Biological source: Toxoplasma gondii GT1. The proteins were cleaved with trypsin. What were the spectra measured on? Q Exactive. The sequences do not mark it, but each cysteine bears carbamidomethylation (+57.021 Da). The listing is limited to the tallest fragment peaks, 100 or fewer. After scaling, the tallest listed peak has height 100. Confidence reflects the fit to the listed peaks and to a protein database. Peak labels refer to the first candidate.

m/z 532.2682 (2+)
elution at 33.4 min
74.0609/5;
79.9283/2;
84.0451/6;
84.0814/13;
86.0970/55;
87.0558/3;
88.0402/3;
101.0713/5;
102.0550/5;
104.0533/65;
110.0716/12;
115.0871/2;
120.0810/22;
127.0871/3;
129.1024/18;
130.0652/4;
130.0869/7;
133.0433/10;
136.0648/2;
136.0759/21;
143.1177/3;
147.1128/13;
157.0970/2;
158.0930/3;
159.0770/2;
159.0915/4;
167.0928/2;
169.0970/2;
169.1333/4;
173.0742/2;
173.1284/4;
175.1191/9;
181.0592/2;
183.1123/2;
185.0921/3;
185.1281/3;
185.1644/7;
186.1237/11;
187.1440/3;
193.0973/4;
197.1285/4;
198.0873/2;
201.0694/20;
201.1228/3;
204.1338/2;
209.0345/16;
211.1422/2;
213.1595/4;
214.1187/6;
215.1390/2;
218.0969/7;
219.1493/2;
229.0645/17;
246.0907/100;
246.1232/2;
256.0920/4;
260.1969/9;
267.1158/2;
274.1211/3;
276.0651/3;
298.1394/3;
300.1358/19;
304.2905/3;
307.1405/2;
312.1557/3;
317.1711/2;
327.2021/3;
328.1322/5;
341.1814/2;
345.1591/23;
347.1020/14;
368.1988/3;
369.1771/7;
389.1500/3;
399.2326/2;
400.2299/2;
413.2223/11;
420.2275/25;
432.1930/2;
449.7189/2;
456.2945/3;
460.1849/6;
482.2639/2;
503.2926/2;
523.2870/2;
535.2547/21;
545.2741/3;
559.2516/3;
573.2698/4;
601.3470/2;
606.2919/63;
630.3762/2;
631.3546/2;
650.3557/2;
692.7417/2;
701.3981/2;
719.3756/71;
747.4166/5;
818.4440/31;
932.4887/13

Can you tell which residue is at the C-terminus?
Lysine [K].

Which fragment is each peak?
147.1128 = y1 +K | 260.1969 = y2 +L | 420.2275 = y3 +C | 535.2547 = y4 +D | 606.2919 = y5 +A | 719.3756 = y6 +L | 818.4440 = y7 +V | 932.4887 = y8 +N | 246.0907 = b2 +MN | 345.1591 = b3 +V | 129.1024 = y1-H2O | 130.0869 = y1-NH3 | 229.0645 = b2-NH3 | 328.1322 = b3-NH3 | 218.0969 = a2 | 185.1281 = LA internal | 185.1644 = VL-CO internal | 186.1237 = NV-CO internal | 213.1595 = VL internal | 214.1187 = NV internal | 274.1211 = CL internal | 276.0651 = DC internal | 327.2021 = NVL internal | 347.1020 = ADC internal | 389.1500 = DCL internal | 460.1849 = LADC internal | 84.0814 = Imm-K-NH3 | 86.0970 = Imm-L/I | 87.0558 = Imm-N | 88.0402 = Imm-D | 104.0533 = Imm-M | 133.0433 = Imm-C(cam)

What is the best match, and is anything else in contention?
MNVLADCLK (almost certain, 99%)

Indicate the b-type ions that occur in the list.
b2 and b3.

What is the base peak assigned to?
m/z 246.0907 is b2: the first 2 residues (MN), charge 1+.